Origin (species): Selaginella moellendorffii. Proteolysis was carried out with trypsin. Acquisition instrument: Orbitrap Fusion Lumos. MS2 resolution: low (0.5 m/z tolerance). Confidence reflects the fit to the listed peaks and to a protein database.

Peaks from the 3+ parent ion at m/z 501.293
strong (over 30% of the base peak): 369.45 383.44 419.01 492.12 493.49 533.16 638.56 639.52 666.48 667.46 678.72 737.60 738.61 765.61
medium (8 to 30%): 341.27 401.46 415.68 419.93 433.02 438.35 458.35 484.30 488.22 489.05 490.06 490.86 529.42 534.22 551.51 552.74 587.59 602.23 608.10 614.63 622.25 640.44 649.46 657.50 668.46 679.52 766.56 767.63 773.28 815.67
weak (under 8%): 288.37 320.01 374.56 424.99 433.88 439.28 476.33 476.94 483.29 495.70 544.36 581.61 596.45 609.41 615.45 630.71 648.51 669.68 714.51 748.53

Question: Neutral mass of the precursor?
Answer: 1500.857 Da, calculated as (m/z − 1.00728) × 3.

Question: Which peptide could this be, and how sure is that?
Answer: KVLPAEVVDLYQK
Conf.: 99%

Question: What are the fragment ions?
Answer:
  438.35 y3 +YQK
  551.51 y4 +L
  666.48 y5 +D
  765.61 y6 +V
  383.44 y6^2+
  433.02 y7^2+ +V
  581.61 y10^2+ +PAE
  638.56 b6
  320.01 b6^2+
  737.60 b7 +V
  369.45 b7^2+
  419.01 b8^2+ +V
  476.33 b9^2+ +D
  614.63 b11^2+ +LY
  678.72 b12^2+ +Q
  648.51 y5-18
  649.46 y5-17
  748.53 y6-17
  533.16 y9^2+ or b10^2+
  439.28 y3 isotope
  639.52 b6 isotope
  667.46 y5 isotope
  738.61 b7 isotope
  766.56 y6 isotope

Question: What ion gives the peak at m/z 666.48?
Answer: m/z 666.48 is assigned as y5, that is, the last 5 residues (DLYQK), charge 1+.